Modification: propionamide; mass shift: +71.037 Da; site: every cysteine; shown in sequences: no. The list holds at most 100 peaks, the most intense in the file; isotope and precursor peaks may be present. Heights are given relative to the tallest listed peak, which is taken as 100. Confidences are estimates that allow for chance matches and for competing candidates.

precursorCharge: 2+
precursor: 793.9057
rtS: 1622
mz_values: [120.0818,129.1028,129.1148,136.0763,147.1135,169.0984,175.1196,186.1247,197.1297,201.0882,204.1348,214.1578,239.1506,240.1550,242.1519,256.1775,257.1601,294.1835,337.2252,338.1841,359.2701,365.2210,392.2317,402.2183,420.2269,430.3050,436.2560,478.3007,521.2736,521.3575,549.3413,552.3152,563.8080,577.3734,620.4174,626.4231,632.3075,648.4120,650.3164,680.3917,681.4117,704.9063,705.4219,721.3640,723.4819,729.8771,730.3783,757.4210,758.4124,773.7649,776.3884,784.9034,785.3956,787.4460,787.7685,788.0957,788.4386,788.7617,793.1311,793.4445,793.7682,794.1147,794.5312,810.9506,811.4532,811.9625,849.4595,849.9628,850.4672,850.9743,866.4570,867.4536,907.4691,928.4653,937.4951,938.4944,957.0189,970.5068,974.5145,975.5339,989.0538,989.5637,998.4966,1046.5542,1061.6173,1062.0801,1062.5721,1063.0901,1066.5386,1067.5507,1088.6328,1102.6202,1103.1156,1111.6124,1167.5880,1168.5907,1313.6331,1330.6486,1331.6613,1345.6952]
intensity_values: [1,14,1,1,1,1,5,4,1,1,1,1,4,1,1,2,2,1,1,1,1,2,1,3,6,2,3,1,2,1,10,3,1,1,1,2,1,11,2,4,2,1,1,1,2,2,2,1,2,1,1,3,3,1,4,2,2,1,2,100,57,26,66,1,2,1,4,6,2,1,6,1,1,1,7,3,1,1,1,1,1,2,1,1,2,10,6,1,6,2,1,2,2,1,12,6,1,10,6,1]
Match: AGKYTEAWQTIYR (99%)
Chemical formula: C73H107N19O21
Theoretical neutral mass: 1585.7889 Da
Precursor mass error: +5.0 ppm
Explained intensity: 21%
Backbone bonds with an ion: 9 of 12
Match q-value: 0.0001
From protein: NADPH-dependent glutamate synthase beta chain (SAMN02745219_00786, A0A1M6CWT1)
Protein positions: 180-192
Observed mass: 1585.797 Da
Residues whose order the peaks leave open: A1-G2, W8-Q9, T10-I11
What each peak is:
Imm-R	129.1148
Imm-Y	136.0763
y1	175.1196
b3-H2O	239.1506
b3-H2O M+1	240.1550
b3	257.1601
y2	338.1841
a4	392.2317
b4-H2O	402.2183
b4	420.2269
b5	521.2736
y4	552.3152
b6-H2O	632.3075
b6	650.3164
b7	721.3640
y11++	729.8771
y11++ M+1	730.3783
p-H2O++	784.9034
p-NH3++	785.3956
y6	866.4570
y6 M+1	867.4536
y7	937.4951
y7 M+1	938.4944
y8	1066.5386
y8 M+1	1067.5507
y9	1167.5880
y9 M+1	1168.5907
y10-NH3	1313.6331
y10	1330.6486
y10 M+1	1331.6613

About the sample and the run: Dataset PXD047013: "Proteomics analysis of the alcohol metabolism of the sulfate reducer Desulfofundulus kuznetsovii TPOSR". The sample material stems from Desulfofundulus sp. TPOSR. The sample: strain: TPOSR (DSM 110707); genome: GCF_011393055.1; material: cells; treatment: lactate (20 mM) as electron donor; time: mid-exponential phase. Proteins were digested with trypsin. The mass spectrometer used was Orbitrap Exploris 480, with HCD as the fragmentation method.